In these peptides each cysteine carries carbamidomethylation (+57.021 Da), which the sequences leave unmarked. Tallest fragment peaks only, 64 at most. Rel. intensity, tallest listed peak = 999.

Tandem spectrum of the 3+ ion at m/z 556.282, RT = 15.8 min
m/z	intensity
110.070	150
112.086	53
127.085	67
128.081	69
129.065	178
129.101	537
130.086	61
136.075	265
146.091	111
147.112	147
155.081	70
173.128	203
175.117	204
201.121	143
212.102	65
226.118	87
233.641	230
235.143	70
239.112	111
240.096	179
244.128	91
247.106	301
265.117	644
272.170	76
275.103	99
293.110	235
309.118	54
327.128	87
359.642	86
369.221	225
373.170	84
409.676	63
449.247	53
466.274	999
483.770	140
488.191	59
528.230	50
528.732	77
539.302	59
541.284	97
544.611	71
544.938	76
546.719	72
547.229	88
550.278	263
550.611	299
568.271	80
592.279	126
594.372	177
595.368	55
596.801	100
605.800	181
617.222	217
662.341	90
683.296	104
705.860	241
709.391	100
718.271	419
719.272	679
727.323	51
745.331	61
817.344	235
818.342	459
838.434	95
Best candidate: QQSIEDKEDKPPPR
Match confidence: 0.99
PTMs: none
Elemental formula: C70H115N21O26
Intensity explained: 45%
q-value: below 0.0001
From protein: Protein PRRC2B (PRRC2B, Q5JSZ5)
Protein positions: 478-491
Taxon: Homo sapiens
Order not fixed by the main ion series: none
Fragment annotation: imm R-NH3 112.086, internal-SI-CO 173.128, y1 175.117, internal-SI 201.121, y4^2 233.641, b2-H2O 239.112, b2-NH3 240.096, internal-DK 244.128, y2 272.170, b3-NH3 327.128, y3 369.221, internal-EDK 373.170, y4-NH3 449.247, y4 466.274, y8^2 483.770, internal-DKED 488.191, b9-H2O^2 528.230, y9^2 541.284, parent-H2O^3 550.278, parent-NH3^3 550.611, b5-H2O 568.271, b10-H2O^2 592.279, y5 594.372, y10-H2O^2 596.801, y10^2 605.800, y11^2 662.341, b6-H2O 683.296, y12^2 705.860, y6 709.391, y7 838.434

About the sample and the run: Taxon: Homo sapiens. Conditions of this sample: strain: A549; material: cell lysate immunoprecipitate; extract: anti-FLAG immunoprecipitation. The sample was digested using trypsin. The peptide ions were fragmented by HCD; the mass spectrometer was Orbitrap Exploris 480.